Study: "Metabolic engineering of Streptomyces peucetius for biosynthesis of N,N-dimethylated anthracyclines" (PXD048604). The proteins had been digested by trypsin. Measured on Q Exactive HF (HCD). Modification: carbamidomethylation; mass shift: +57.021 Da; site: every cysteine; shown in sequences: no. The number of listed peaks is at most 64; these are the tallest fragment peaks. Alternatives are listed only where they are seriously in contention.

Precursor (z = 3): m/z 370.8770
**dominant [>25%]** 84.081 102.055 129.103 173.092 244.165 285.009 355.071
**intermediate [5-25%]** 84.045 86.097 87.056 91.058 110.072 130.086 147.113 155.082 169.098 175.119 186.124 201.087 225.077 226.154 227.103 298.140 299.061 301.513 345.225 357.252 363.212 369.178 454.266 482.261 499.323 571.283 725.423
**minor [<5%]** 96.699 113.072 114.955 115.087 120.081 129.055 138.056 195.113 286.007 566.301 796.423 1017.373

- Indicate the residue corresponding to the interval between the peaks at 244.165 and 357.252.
  The gap equals 113.087 and corresponds to leucine or isoleucine (L/I), which has a residue mass of 113.084.

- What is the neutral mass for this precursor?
  (m/z − 1.00728) × 3 = 1109.609 Da.

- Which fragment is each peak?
  E-18 immonium (84.045), K-17 immonium (84.081), L/I immonium (86.097), E immonium (102.055), y1-18 (129.103), y1-17 (130.086), y1 (147.113), a2 (173.092), b2 (201.087), y2-18 (226.154), y2 (244.165), b6-17^2 (298.140), y3 (357.252), y7^2 (363.212), b4-17 (369.178), int(PEAAL) (482.261), y5 (499.323), y7 (725.423)

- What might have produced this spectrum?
  1) AEGKPEAALPK [almost certain]

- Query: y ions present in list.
  y1, y2, y3, y5 and y7.